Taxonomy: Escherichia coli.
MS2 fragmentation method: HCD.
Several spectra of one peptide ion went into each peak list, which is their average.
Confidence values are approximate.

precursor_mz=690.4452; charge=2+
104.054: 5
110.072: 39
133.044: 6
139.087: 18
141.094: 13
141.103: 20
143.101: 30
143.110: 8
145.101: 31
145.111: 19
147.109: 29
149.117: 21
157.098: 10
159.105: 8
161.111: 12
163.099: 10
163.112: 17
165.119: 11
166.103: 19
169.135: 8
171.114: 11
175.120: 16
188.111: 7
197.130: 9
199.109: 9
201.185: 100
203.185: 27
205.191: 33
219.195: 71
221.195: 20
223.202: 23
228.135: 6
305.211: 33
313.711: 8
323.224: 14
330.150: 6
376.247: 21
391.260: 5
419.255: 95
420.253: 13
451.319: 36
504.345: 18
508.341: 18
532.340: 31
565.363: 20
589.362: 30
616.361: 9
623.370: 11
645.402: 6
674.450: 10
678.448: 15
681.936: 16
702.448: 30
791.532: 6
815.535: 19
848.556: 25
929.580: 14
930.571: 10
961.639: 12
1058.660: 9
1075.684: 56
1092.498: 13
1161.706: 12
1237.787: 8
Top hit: [iTRAQ8plex]-NIGLLNK[iTRAQ8plex]
Conf.: 99%
Alternative assignments: none found
Modified residues: an iTRAQ 8-plex tag on the N-terminus and an iTRAQ 8-plex tag on K7 | Calculated mass: 1378.8758 Da | Share of listed intensity explained: 34% | Cleavages seen: 6 of 6 | Order not fixed by the main ion series: none
Peak assignments:
104.054: 5 [unknown]
110.072: 39 [unknown]
133.044: 6 [unknown]
139.087: 18 [unknown]
141.094: 13 [unknown]
141.103: 20 [unknown]
143.101: 30 [unknown]
143.110: 8 [unknown]
145.101: 31 [unknown]
145.111: 19 [unknown]
147.109: 29 [unknown]
149.117: 21 [unknown]
157.098: 10 [unknown]
159.105: 8 [unknown]
161.111: 12 [unknown]
163.099: 10 [unknown]
163.112: 17 [unknown]
165.119: 11 [unknown]
166.103: 19 [unknown]
169.135: 8 [unknown]
171.114: 11 [unknown]
175.120: 16 [unknown]
188.111: 7 [unknown]
197.130: 9 [unknown]
199.109: 9 [unknown]
201.185: 100 [unknown]
203.185: 27 [unknown]
205.191: 33 [unknown]
219.195: 71 [unknown]
221.195: 20 [unknown]
223.202: 23 [unknown]
228.135: 6 [unknown]
305.211: 33 [intact tag]
313.711: 8 [unknown]
323.224: 14 [unknown]
330.150: 6 [unknown]
376.247: 21 [unknown]
391.260: 5 [a1]
419.255: 95 [b1]
420.253: 13 [b1 isotope]
451.319: 36 [y1]
504.345: 18 [a2]
508.341: 18 [unknown]
532.340: 31 [b2]
565.363: 20 [y2]
589.362: 30 [b3]
616.361: 9 [unknown]
623.370: 11 [unknown]
645.402: 6 [unknown]
674.450: 10 [a4]
678.448: 15 [y3]
681.936: 16 [precursor-NH3(2+)]
702.448: 30 [b4]
791.532: 6 [y4]
815.535: 19 [b5]
848.556: 25 [y5]
929.580: 14 [b6]
930.571: 10 [b6 isotope]
961.639: 12 [y6]
1058.660: 9 [unknown]
1075.684: 56 [unknown]
1092.498: 13 [unknown]
1161.706: 12 [unknown]
1237.787: 8 [unknown]